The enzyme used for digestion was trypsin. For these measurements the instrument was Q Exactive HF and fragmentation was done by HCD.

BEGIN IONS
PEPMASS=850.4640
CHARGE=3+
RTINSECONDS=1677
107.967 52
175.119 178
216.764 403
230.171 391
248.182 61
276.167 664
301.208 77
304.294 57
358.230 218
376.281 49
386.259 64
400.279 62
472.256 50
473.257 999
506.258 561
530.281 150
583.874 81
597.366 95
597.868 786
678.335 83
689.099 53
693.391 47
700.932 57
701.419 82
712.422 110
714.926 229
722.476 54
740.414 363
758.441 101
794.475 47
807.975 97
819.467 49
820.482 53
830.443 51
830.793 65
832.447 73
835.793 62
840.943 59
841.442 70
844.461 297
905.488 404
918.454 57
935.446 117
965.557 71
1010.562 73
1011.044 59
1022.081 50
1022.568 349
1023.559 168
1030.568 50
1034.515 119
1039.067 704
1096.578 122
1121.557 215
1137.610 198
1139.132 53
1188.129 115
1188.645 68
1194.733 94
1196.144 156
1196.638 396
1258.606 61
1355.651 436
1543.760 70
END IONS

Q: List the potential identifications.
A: [+229.1629]-QDGPLPK[+229.1629]PHSVSLNDTETR 0.99

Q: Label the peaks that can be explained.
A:
ion	m/z
y1	175.12
intact tag	230.17
y2	276.17
b1	358.23
b2	473.26
y4	506.26
b3	530.28
b7^2	597.87
y12^2	678.34
a5	712.42
b9^2	714.93
b5	740.41
b10^2	758.44
b11^2	807.98
b6-18	819.47
p-18^3	844.46
y14^2	905.49
y8	935.45
y16^2	1010.56
b15^2	1022.57
y9	1034.52
y17^2	1039.07
y18^2	1096.58
y10	1121.56
b17^2	1137.61
b18^2	1188.13
b7	1194.73
y11	1258.61
y12	1355.65

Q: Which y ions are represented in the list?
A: y1, y2, y4, y8, y9, y10, y11, y12, y14, y16, y17 and y18.

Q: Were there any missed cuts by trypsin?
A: It has none.

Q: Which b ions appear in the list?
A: b1, b2, b3, b5, b7, b9, b10, b11, b15, b17 and b18.